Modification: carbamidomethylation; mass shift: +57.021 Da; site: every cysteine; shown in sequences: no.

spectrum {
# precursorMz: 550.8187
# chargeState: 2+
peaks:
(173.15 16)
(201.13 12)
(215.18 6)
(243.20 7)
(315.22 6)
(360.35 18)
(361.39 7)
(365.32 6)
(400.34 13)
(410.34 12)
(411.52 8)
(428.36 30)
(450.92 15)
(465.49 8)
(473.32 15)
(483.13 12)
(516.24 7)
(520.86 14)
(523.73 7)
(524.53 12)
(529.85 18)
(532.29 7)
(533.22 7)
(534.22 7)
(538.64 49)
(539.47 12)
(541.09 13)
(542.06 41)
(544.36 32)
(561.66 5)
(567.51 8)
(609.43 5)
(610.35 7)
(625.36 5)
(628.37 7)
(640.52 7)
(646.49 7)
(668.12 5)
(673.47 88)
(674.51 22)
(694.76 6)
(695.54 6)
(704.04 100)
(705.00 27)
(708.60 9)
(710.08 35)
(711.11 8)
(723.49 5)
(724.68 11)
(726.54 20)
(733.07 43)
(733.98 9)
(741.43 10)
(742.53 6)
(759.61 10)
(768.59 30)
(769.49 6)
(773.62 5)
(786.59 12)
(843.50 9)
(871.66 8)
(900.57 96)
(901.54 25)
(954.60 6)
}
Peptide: SLGGIEALNVK
Confidence: very high, 99%
PTMs: none
Chemical formula: C48H85N13O16
Explained intensity: 47%
Cleavages seen: 8 of 10
Order not shown by the fragments: S1-L2, N9-V10
Identified fragments:
ion	m/z
y9	900.57
y6	673.47
precursor-H2O^2	542.06
y5	544.36
b5	428.36
y9 M+1	901.54
y6 M+1	674.51
y3	360.35
a2	173.15
y4	473.32
y9^2	450.92
a5	400.34
b2	201.13
b5-H2O	410.34
y7	786.59
b8	741.43
y8	843.50
b7-H2O	610.35
b7	628.37
b4	315.22
b10	954.60
b8 M+1	742.53
b8-H2O	723.49

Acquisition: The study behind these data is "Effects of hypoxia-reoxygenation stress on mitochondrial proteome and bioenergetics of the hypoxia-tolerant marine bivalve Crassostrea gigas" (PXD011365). The sample material stems from Magallana gigas. The sample: material: gill mitochondria; extract: phosphoprotein-enriched mitochondrial proteins. The enzyme used for digestion was trypsin. Fragments were measured at unit resolution, so match them within 0.5 m/z.